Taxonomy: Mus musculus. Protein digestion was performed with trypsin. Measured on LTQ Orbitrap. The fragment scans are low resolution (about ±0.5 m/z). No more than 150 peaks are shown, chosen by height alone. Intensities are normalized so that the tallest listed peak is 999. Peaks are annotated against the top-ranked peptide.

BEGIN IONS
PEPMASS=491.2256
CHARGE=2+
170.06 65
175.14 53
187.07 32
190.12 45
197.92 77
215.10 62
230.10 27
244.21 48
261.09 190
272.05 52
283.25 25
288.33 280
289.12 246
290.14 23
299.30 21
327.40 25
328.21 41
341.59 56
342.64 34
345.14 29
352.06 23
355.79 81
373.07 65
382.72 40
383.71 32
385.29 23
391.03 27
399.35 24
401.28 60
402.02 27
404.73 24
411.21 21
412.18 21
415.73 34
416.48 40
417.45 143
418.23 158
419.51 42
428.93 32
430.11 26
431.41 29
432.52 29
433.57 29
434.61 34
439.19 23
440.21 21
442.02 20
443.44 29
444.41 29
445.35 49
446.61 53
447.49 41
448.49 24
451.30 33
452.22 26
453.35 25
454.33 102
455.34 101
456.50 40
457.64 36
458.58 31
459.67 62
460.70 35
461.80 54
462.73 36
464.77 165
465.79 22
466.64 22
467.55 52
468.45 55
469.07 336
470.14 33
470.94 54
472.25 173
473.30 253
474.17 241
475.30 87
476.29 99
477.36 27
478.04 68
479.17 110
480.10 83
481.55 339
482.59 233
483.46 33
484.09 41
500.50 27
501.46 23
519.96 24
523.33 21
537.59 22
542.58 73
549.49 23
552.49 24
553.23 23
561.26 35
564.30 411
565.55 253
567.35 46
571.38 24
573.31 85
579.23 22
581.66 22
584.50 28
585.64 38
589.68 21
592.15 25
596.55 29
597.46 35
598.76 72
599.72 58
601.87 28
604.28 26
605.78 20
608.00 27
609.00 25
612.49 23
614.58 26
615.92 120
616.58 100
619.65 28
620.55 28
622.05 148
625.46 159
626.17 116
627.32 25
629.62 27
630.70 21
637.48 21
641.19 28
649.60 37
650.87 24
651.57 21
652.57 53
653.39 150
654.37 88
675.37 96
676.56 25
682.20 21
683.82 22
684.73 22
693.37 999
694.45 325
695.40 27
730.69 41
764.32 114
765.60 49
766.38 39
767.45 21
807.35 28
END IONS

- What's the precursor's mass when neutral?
  980.437 Da, i.e. (m/z − 1.00728) × 2.

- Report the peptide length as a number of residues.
  7 residues long.

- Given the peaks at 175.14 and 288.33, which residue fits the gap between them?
  That is a gap of 113.19, so it matches leucine or isoleucine (L/I) (residue mass 113.08).

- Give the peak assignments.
  175.14: y1 +R, 288.33: y2 +L, 417.45: y3 +E, 564.30: y4 +F, 693.37: y5 +E, 764.32: y6 +A, 418.23: b3 +[Carbamidomethyl]-C[Carbamidomethyl]AE, 675.37: y5-H2O, 261.09: a2, 676.56: y5-H2O isotope, 694.45: y5 isotope

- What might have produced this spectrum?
  [Carbamidomethyl]-C[Carbamidomethyl]AEFELR (probable)

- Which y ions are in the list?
  y1, y2, y3, y4, y5 and y6.